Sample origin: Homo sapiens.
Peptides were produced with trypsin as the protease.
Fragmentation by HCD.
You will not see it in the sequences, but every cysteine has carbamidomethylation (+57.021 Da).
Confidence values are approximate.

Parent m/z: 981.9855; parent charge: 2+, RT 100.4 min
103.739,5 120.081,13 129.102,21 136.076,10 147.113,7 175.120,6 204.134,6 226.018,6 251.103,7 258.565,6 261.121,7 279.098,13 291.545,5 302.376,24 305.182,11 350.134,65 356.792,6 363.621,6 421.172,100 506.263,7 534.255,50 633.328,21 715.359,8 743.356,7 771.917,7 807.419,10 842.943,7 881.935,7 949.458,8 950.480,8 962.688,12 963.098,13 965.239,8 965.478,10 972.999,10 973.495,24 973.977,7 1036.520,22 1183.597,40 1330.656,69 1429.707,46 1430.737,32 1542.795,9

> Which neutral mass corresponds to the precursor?
Mass (neutral) 1961.956 Da, computed as (m/z − 1.00728) × 2.

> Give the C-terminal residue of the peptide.
Lysine [K].

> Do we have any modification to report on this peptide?
No, none to report.

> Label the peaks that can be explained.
{"y1": 147.113, "y2": 204.134, "y3": 305.182, "y8": 965.478, "y9": 1036.520, "y10": 1183.597, "y11": 1330.656, "y12": 1429.707, "y12^2": 715.359, "y13": 1542.795, "y13^2": 771.917, "y14^2": 807.419, "y15^2": 842.943, "b2": 279.098, "b3": 350.134, "b4": 421.172, "b5": 534.255, "b6": 633.328, "y1-H2O": 129.102, "a2": 251.103, "a5": 506.263, "parent-H2O^2": 972.999, "imm(F)": 120.081, "imm(Y)": 136.076}

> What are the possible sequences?
DYAAIVFFANNRFETGK
Reliability: 99%
Other contenders: none

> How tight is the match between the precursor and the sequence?
The calculated m/z is 981.9891, so the error is -3.6 ppm.